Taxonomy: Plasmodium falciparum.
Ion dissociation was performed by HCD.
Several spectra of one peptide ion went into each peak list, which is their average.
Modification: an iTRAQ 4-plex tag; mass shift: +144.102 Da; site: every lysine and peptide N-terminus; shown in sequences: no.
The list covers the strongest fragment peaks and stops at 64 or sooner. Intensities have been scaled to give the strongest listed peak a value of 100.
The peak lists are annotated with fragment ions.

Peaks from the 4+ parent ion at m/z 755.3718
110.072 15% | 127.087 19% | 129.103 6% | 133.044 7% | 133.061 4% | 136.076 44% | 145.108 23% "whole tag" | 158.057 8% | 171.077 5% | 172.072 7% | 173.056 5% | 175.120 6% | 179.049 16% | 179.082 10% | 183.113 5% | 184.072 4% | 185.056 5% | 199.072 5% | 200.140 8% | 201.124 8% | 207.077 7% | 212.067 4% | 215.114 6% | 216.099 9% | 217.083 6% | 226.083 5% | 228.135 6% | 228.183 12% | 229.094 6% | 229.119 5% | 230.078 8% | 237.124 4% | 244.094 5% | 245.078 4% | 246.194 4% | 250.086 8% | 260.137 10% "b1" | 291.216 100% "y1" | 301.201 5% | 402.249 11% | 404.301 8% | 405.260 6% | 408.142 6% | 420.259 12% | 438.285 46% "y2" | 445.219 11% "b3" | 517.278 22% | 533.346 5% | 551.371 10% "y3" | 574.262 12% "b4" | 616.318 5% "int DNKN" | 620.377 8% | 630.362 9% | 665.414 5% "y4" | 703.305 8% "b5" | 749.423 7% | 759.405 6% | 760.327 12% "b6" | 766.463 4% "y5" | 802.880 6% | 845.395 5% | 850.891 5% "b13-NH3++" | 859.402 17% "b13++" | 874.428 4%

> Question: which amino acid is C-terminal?
That is lysine (K).

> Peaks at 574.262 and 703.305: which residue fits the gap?
The distance between the peaks is 129.043, which fits the residue mass of glutamate (E), 129.043.

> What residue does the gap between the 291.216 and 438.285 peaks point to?
The two peaks differ by 147.069; this matches phenylalanine (F), residue mass 147.068.

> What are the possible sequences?
DANEEGIDNKNDNVFSSDTNLFK
Reliability: high

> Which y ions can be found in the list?
y1, y2, y3, y4 and y5.

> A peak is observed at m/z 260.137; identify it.
The signal at m/z 260.137 is annotated b1: the first residue (D), charge 1+.

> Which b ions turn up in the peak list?
b1, b3, b4, b5, b6 and b13.